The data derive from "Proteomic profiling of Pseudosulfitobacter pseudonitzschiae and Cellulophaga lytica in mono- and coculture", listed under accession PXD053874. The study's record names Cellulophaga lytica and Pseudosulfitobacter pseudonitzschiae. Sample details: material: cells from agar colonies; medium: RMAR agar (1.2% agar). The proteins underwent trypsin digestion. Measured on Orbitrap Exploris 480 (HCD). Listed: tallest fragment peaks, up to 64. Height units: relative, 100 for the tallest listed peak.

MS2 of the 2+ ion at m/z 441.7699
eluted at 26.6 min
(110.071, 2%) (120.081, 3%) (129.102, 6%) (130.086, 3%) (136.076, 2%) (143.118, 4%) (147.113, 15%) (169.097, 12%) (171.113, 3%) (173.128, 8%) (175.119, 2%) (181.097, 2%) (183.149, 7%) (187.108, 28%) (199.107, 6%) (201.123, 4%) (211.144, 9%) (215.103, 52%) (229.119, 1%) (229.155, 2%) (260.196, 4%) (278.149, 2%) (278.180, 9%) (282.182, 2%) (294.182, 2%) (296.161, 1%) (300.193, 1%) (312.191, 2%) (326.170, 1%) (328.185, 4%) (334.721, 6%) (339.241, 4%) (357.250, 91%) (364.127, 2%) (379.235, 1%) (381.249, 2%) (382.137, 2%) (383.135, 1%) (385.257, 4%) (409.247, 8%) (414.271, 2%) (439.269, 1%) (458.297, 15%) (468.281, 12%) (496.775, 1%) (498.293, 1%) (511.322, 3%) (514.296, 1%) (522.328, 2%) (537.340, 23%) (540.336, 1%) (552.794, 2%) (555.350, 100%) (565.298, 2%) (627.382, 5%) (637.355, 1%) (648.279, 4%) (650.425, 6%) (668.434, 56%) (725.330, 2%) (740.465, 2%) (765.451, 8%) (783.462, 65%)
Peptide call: VDLPTPLK (0.99)
Formula: C41H71N9O12; Calculated mass: 881.5222 Da; Error: +3.4 ppm; Intensity explained: 85%; Bond coverage: 7 of 7; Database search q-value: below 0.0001; Observed mass: 881.525 Da
Labelled peaks: y1-H2O 129.10, y1-NH3 130.09, y1 147.11, int. PT-CO 171.11, int. PT-H2O 181.10, int. LP-CO 183.15, a2 187.11, int. PT 199.11, int. DL-CO 201.12, int. LP 211.14, b2 215.10, int. DL 229.12, y2 260.20, int. PTP-H2O 278.15, y5 2+ 278.18, int. LPT-H2O 294.18, int. PTP 296.16, a3 300.19, int. LPT 312.19, int. DLP 326.17, b3 328.19, y6 2+ 334.72, y3-H2O 339.24, y3 357.25, int. LPTP 409.25, y4 458.30, y5-H2O 537.34, y5 555.35, y6-H2O 650.43, y6 668.43, y7-H2O 765.45, y7 783.46